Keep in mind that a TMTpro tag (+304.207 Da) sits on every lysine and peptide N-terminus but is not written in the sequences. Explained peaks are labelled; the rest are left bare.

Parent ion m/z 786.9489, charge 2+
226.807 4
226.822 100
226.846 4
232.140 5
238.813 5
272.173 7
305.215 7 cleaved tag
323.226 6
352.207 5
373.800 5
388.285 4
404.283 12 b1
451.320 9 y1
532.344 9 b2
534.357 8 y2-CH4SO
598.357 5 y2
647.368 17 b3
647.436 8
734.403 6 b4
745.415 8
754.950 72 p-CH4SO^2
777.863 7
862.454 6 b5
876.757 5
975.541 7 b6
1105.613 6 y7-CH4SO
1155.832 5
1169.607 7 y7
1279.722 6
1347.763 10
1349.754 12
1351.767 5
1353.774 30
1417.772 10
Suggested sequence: VQDSQLM[+15.9949]K, 99%
Modified residues: oxidation on M7 | Elemental formula: C55[13C]14H119N13[15N]4O21S | Intensity explained: 41% | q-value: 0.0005 | Precursor neutral mass: 1571.883 Da

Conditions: Proteins were digested with trypsin. Run on Orbitrap Fusion Lumos.